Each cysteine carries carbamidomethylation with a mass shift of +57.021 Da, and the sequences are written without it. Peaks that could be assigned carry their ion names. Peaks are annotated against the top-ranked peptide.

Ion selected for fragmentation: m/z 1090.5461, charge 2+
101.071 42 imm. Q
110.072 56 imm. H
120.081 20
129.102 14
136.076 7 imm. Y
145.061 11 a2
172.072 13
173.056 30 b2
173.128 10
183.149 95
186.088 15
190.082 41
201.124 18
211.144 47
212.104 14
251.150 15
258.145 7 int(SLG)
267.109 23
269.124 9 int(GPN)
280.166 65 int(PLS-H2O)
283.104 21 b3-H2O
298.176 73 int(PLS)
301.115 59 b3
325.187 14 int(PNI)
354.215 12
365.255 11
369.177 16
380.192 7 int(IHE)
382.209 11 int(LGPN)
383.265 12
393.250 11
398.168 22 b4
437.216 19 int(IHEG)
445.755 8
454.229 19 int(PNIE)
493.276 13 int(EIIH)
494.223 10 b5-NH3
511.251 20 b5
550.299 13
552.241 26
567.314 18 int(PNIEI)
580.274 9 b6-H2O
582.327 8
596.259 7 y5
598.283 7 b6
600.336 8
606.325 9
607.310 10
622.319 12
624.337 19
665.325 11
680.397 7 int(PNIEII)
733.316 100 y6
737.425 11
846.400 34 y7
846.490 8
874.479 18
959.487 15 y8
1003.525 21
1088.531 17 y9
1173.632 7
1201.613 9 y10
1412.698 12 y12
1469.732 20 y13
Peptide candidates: {"DGQPLSLGPNIEIIHEGLDY": "firm, 99%"}
Modifications: none
Elemental formula: C97H150N24O33
Error: -0.9 ppm
Precursor neutral mass: 2179.078 Da
Residues whose order the peaks leave open: D1-G2, P9-N10, E16-Y20

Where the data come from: Organism: Homo sapiens. Spectra were acquired by HCD fragmentation.